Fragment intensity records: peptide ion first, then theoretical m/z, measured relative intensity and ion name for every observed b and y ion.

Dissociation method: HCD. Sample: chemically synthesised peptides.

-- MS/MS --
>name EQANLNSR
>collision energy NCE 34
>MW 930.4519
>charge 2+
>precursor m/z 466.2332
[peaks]
175.119   100 = y1, 258.108   20 = b2, 376.194   18 = y3
603.321   13 = y5, 674.358   65 = y6

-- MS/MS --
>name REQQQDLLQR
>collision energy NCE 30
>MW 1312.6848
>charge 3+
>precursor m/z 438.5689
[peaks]
175.119   34 = y1, 207.608   5 = b3 2+, 208.634   5 = y3 2+
265.176   2 = y4 2+, 271.638   21 = b4 2+, 286.151   53 = b2
303.178   66 = y2, 393.180   3 = b6 2+, 414.210   64 = b3
416.262   100 = y3, 529.346   66 = y4, 542.268   57 = b4
644.373   92 = y5, 670.327   6 = b5, 772.431   19 = y6
785.354   43 = b6, 898.438   7 = b7

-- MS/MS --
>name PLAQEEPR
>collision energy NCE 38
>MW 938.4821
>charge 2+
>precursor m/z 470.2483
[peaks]
175.119   30 = y1, 211.144   28 = b2, 272.172   79 = y2
282.181   13 = b3, 401.214   10 = y3, 530.257   13 = y4
658.315   19 = y5, 729.353   100 = y6, 842.437   51 = y7

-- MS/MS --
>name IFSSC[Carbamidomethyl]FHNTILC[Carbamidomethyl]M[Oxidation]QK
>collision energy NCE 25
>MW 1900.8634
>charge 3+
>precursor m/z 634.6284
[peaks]
147.113   1 = y1, 261.160   11 = b2, 275.171   1 = y2
348.192   1 = b3, 422.207   1 = y3, 547.740   1 = b9 2+
580.781   2 = y9 2+, 582.237   2 = y4, 654.315   1 = y10 2+
695.321   5 = y5, 734.331   3 = y11 2+, 777.847   9 = y12 2+
808.406   1 = y6, 821.363   100 = y13 2+, 894.897   38 = y14 2+
909.453   2 = y7, 1023.496   2 = y8, 1094.472   1 = b9
1160.555   1 = y9, 1207.556   1 = b10

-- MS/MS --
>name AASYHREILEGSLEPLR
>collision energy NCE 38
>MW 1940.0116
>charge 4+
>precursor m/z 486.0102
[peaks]
143.081   8 = b2, 175.119   45 = y1, 193.132   12 = y3 2+
230.114   5 = b3, 288.203   18 = y2, 343.672   2 = b6 2+
385.256   100 = y3, 408.193   22 = b7 2+, 450.743   22 = y8 2+
464.735   23 = b8 2+, 507.285   5 = y9 2+, 514.298   18 = y4
521.277   14 = b9 2+, 530.236   2 = b5, 585.799   11 = b10 2+
614.309   13 = b11 2+, 627.382   4 = y5, 657.826   4 = b12 2+
686.337   2 = b6, 815.379   8 = b7, 900.479   5 = y8
928.464   8 = b8, 1041.548   4 = b9, 1170.590   2 = b10
1227.612   2 = b11, 1314.644   2 = b12

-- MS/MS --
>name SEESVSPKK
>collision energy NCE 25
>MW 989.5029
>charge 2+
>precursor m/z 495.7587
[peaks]
147.113   18 = y1, 217.082   71 = b2, 346.124   14 = b3
372.261   12 = y3, 387.721   12 = y7 2+, 433.157   7 = b4
452.243   10 = y8 2+, 459.293   26 = y4, 532.225   2 = b5
558.361   13 = y5, 619.257   4 = b6, 645.393   44 = y6
774.436   100 = y7

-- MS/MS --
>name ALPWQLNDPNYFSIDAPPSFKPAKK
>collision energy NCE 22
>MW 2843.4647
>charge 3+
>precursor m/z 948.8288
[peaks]
147.113   14 = y1, 185.128   31 = b2, 282.181   27 = b3
443.298   17 = y4, 468.261   17 = b4, 500.303   55 = y9 2+
535.821   39 = y10 2+, 593.335   12 = y11 2+, 596.319   29 = b5
709.403   29 = b6, 766.927   12 = y14 2+, 938.473   23 = b8
954.007   100 = y17 2+, 999.599   39 = y9, 1011.520   24 = y18 2+
1068.542   87 = y19 2+, 1070.636   12 = y10, 1125.084   90 = y20 2+
1185.663   15 = y11, 1189.113   69 = y21 2+, 1282.153   22 = y22 2+
1330.679   43 = y23 2+

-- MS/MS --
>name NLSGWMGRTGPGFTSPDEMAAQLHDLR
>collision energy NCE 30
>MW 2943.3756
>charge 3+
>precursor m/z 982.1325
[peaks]
175.119   22 = y1, 228.134   81 = b2, 288.203   100 = y2
315.166   15 = b3, 403.230   19 = y3, 426.738   7 = y7 2+
462.257   5 = y8 2+, 527.777   4 = y9 2+, 540.289   34 = y4
558.267   5 = b5, 592.298   12 = y10 2+, 653.373   32 = y5
681.325   3 = b13 2+, 689.308   4 = b6, 698.338   52 = y12 2+
741.854   18 = y13 2+, 775.364   5 = b15 2+, 781.432   23 = y6
792.378   6 = y14 2+, 852.469   51 = y7, 902.430   15 = b8
923.506   56 = y8, 942.949   5 = y17 2+, 1003.478   5 = b9
1054.546   38 = y9, 1060.499   18 = b10, 1128.545   38 = y21 2+
1183.589   29 = y10, 1194.065   21 = y22 2+, 1287.105   14 = y23 2+
1298.616   13 = y11, 1315.616   39 = y24 2+, 1329.097   12 = b25 2+
1359.132   87 = y25 2+, 1361.642   12 = b13, 1395.669   65 = y12
1482.701   16 = y13, 1549.722   23 = b15, 1583.748   6 = y14